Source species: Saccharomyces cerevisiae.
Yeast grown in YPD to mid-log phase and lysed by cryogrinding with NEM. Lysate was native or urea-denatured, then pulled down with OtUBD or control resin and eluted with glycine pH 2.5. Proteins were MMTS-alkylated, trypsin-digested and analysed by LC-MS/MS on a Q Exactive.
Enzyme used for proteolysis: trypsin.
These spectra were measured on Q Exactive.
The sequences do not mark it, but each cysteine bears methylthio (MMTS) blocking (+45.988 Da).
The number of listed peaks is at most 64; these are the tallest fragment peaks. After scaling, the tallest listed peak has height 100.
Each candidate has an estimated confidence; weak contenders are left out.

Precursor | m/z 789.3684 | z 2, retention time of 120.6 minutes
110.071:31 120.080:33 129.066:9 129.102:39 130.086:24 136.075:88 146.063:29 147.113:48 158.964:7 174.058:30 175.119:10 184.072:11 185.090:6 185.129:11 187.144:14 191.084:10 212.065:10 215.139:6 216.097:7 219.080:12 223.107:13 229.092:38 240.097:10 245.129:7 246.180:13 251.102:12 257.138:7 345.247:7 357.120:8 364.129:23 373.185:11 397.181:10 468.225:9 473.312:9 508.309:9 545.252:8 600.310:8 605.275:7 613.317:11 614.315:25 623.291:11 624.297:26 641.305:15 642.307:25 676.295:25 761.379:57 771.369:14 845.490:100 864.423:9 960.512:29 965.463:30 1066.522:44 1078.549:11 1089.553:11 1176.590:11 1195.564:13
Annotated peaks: y1 = 147.11, y2 = 246.18, y3 = 345.25, y4 = 473.31, y7 = 845.49, y8 = 960.51, y9 = 1089.55, y10 = 1176.59, b1 = 174.06, y1-H2O = 129.10, y1-NH3 = 130.09, a1 = 146.06, internal-PFQ = 373.19, internal-PFQQV = 600.31, immonium F = 120.08
Sequence: [+42.0106]-MNNSEDPFQQVVK
Certainty: 0.99
Molecular formula: C67H104N18O24S
Theoretical neutral mass: 1576.7192 Da
Bonds covered: 9 of 12
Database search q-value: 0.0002
From protein: t-SNARE affecting a late Golgi compartment protein 1 (TLG1, Q03322)
Location: 1-13
Species: Saccharomyces cerevisiae
Precursor neutral mass: 1576.722 Da